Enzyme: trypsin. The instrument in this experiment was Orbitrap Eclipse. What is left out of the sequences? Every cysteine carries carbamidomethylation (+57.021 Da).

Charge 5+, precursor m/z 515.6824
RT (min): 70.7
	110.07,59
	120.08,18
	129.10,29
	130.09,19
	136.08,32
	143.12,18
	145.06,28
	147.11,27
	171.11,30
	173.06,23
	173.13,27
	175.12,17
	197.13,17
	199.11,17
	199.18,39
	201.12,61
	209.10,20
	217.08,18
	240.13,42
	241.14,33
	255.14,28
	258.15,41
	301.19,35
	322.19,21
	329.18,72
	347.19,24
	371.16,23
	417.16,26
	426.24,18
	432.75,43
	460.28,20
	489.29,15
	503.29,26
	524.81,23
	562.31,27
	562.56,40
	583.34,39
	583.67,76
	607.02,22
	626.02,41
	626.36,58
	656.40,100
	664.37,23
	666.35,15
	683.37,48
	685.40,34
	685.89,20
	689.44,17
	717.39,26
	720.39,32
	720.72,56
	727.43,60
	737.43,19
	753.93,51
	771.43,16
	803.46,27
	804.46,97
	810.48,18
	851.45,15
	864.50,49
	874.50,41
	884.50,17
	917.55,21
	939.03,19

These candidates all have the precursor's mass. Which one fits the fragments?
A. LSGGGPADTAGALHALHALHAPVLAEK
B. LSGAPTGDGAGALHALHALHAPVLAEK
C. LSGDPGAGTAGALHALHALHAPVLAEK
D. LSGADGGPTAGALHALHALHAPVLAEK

Final answer: B, LSGAPTGDGAGALHALHALHAPVLAEK. Matched b and y fragment ions: 17 for A, 22 for B, 18 for C and 18 for D.

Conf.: high, 99%
Peak annotations:
| m/z | ion |
|---|---|
| 110.07 | immonium H |
| 129.10 | y1-H2O |
| 130.09 | y1-NH3 |
| 145.06 | SG internal |
| 147.11 | y1 |
| 171.11 | PT-CO internal |
| 173.06 | GD internal |
| 173.13 | a2 |
| 197.13 | PV internal |
| 199.11 | PT internal |
| 201.12 | b2 |
| 209.10 | HA internal |
| 240.13 | b3-H2O |
| 258.15 | b3 |
| 301.19 | a4 |
| 322.19 | ALH internal |
| 329.18 | b4 |
| 347.19 | y3 |
| 371.16 | PTGD internal |
| 426.24 | b5 |
| 432.75 | y8++ |
| 460.28 | y4 |
| 489.29 | y9++ |
| 524.81 | y10++ |
| 583.34 | y17+++ |
| 583.67 | y17+++ M+1 |
| 607.02 | y18+++ |
| 626.02 | y19+++ |
| 626.36 | y19+++ M+1 |
| 656.40 | y6 |
| 664.37 | y20+++ |
| 683.37 | y21+++ |
| 685.40 | y13++ |
| 727.43 | y7 |
| 753.93 | y14++ |
| 810.48 | y15++ |
| 864.50 | y8 |
| 874.50 | y17++ |